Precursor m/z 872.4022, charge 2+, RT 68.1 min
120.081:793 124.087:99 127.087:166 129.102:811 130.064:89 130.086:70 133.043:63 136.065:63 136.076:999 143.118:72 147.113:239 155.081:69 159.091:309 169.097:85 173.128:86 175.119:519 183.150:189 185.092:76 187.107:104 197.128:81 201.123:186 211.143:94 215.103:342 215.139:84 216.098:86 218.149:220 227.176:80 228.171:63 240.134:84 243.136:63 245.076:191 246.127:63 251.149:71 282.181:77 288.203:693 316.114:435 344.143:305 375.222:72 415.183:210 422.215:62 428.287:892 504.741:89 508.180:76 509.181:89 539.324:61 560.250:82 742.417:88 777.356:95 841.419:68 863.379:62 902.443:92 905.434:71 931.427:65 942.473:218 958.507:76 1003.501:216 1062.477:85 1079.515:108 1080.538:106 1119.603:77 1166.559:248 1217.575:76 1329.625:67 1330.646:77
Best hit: VDEAYYTC(cam)WQPLAK (prob. 99%)
PTMs: carbamidomethylation on C8 | Intensity explained: 52% | Bond coverage: 10 of 13 | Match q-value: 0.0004 | From protein: Homogentisate 1,2-dioxygenase C-terminal domain-containing protein (DPMN_052067, A0A9D4CJ10) | Species: Dreissena polymorpha | Order not fixed by the main ion series: V1-D2, W9-Q10, P11-L12
Fragment annotation:
y1-H2O 129.102
y1-NH3 130.086
immonium C(cam) 133.043
immonium Y 136.076
y1 147.113
immonium W 159.091
a2 187.107
y2-NH3 201.123
b2 215.103
y2 218.149
PLA internal 282.181
DEA internal 316.114
b3 344.143
b4 415.183
y4 428.287
y5-NH3 539.324
y6 742.417
y7 902.443
y8 1003.501
y9 1166.559
y10 1329.625

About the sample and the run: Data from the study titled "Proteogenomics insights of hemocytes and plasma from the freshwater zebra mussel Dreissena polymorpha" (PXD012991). This one is from Dreissena polymorpha. The proteins underwent trypsin digestion. Instrument: Q Exactive.